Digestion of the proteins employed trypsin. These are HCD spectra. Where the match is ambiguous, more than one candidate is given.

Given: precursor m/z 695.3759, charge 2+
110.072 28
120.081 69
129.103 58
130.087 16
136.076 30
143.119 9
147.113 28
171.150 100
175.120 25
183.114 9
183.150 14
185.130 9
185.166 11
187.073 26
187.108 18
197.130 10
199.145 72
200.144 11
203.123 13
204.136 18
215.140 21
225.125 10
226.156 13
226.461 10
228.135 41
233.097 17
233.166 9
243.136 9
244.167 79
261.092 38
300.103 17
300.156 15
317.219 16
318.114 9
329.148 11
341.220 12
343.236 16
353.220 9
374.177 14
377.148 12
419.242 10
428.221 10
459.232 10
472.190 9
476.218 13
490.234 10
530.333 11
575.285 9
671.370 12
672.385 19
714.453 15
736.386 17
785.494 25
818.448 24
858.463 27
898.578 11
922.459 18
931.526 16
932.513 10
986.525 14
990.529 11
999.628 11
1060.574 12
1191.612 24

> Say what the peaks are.
- 147.11: y1 +K
- 244.17: y2 +P
- 343.24: y3 +V
- 671.37: y6 +NDV
- 818.45: y7 +F
- 931.53: y8 +L
- 1060.57: y9 +E
- 1191.61: y10 +M
- 199.15: b2 +VV
- 459.23: b4 +ME
- 129.10: y1-18
- 130.09: y1-17
- 226.16: y2-18
- 171.15: a2
- 329.15: internal NDV
- 374.18: internal MEL
- 377.15: internal FND
- 476.22: internal FNDV
- 490.23: internal LFND
- 120.08: imm(F)

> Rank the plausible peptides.
VVMELFNDVVPK, 0.99
Probably co-isolated: EGMATLAALNVLGK [z=2] - b2 187.07, y2 204.14, y3 317.22, b3 318.11, y5 530.33, y7 714.45, y8 785.49, y9 898.58, y10 999.63